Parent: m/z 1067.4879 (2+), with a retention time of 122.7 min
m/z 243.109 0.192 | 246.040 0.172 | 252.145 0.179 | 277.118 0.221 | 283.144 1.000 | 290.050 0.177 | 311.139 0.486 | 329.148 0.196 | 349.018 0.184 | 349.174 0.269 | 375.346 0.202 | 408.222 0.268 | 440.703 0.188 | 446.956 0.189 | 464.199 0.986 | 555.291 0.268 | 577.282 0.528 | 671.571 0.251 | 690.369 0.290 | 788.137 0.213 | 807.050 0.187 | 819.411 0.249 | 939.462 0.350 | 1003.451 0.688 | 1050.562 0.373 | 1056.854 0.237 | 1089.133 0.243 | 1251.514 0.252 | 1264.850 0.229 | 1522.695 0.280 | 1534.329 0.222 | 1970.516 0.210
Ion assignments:
- internal QN, 243.109
- internal FE, 277.118
- a2, 283.144
- b2, 311.139
- internal QAE, 329.148
- y3, 349.174
- y4, 464.199
- y5, 577.282
- y6, 690.369
- y7, 819.411
- y13, 1522.695
Proposed peptide: YFEATDQNFQAEILN[+0.9840]SDK
Chance of being right: 90%
Modifications: deamidation on N15; Bonds covered: 7 of 17; Order not shown by the fragments: Y1-F2, E3-T5, D6-A11, S16-K18

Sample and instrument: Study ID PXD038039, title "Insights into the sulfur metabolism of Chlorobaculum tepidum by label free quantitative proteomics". The sample comes from Chlorobaculum tepidum TLS. Recorded for this sample: material: whole cell lysate; time: 40 hours post incubation. The digesting enzyme was trypsin. The experiment used HCD for fragmentation.